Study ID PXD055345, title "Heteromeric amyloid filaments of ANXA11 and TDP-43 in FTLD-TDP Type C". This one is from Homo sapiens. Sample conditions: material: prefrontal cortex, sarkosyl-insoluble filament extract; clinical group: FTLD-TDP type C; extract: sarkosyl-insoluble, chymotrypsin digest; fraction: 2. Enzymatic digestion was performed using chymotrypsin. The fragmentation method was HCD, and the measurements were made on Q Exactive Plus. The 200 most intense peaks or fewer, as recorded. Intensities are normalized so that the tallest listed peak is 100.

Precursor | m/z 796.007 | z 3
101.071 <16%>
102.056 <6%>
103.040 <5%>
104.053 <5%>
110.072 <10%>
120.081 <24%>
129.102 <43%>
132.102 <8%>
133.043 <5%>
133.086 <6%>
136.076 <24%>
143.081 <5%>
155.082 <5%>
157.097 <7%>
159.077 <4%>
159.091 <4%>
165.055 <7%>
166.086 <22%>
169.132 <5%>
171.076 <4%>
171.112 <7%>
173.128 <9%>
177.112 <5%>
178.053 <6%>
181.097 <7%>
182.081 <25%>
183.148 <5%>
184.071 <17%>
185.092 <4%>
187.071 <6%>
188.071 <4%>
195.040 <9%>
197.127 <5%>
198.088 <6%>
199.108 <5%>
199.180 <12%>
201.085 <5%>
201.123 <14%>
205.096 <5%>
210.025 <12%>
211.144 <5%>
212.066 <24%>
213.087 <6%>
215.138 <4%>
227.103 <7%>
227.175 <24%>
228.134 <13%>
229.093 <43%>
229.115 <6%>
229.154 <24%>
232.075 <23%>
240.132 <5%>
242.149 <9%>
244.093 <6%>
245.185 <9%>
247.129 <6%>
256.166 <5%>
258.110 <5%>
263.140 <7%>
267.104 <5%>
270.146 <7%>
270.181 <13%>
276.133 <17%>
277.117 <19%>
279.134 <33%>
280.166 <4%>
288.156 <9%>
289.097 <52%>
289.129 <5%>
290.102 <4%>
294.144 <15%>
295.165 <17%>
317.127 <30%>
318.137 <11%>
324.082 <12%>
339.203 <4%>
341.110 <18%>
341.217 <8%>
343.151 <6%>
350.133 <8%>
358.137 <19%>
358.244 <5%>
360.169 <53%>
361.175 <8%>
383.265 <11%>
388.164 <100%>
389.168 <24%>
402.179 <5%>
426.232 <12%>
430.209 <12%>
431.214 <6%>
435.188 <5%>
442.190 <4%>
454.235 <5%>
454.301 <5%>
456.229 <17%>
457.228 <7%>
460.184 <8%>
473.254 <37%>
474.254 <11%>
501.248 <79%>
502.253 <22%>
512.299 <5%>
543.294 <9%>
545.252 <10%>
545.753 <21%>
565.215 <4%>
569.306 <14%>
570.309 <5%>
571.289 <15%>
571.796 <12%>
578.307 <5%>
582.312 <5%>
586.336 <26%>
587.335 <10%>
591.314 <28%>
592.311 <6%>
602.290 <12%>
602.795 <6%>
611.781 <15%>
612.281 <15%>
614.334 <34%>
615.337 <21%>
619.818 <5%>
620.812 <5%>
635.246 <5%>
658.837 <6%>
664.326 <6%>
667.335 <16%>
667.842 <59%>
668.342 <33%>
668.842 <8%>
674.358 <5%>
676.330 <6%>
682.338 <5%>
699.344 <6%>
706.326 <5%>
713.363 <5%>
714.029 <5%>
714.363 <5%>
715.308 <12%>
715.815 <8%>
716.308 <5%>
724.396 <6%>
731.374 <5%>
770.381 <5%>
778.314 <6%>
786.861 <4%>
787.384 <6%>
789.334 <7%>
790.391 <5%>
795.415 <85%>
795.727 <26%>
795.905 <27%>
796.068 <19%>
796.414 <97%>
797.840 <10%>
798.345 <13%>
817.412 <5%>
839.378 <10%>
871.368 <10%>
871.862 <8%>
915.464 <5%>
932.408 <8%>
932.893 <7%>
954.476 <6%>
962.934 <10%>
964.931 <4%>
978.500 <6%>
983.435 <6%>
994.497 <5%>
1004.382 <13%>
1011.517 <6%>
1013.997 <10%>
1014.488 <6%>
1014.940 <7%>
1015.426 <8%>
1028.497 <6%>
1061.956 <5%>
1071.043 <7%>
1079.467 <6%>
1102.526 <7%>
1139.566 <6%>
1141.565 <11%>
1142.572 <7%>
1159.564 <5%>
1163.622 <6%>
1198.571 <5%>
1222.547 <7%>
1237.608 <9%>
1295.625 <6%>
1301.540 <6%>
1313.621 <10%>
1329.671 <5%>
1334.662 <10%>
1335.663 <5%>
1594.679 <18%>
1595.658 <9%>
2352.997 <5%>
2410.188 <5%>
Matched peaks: 166.09 [y1]; 294.14 [y2]; 591.31 [y5]; 978.50 [y8]; 1594.68 [y13]; 797.84 [y13++]; 871.37 [y14++]; 1014.94 [y17++]; 1079.47 [y18++]; 229.09 [b2]; 358.14 [b3]; 276.13 [y2-H2O]; 277.12 [y2-NH3]; 789.33 [y13-NH3++]; 212.07 [b2-NH3]; 341.11 [b3-NH3]; 101.07 [immonium Q]; 102.06 [immonium E]; 104.05 [immonium M]; 110.07 [immonium H]; 120.08 [immonium F]; 133.04 [immonium C(cam)]; 798.35 [y13++ isotope]; 871.86 [y14++ isotope]
Peptide: NNETSVM[Oxidation]PC[Carbamidomethyl]EDDHHLPTVQF, probability 0.90
Elemental formula: C99H148N28O37S2 | Intensity explained: 14% | Bond coverage: 8 of 19 | Source protein: Replication protein A 70 kDa DNA-binding subunit (RPA1, P27694) | Order taken from the database: T4-V6, P8-D12, H13-L15, P16-V18